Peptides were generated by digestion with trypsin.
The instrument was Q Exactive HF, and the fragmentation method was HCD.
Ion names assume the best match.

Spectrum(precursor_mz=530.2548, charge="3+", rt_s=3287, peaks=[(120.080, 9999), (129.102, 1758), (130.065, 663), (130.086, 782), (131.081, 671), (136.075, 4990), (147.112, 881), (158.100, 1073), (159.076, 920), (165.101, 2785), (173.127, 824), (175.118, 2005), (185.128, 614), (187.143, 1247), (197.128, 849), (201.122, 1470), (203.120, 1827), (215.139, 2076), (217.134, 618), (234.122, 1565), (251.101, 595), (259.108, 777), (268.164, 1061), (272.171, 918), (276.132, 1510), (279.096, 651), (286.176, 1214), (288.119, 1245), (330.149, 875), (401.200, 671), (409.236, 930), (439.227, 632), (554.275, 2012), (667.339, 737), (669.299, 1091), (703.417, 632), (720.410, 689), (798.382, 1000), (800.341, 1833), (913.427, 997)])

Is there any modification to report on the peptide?
Negative.

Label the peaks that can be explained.
175.118 = y1 +R; 554.275 = y4 +HQN; 669.299 = y5 +D; 800.341 = y6 +M; 913.427 = y7 +I; 276.132 = b2 +FQ; 259.108 = b2-17; 288.119 = int(SAE); 401.200 = int(LSAE); 120.080 = imm F

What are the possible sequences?
FQLSAEIMDHQNR, probability 99%

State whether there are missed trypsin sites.
Missed cleavages: none.

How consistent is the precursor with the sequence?
The calculated value is m/z 530.2561, and the resulting error is -2.4 ppm.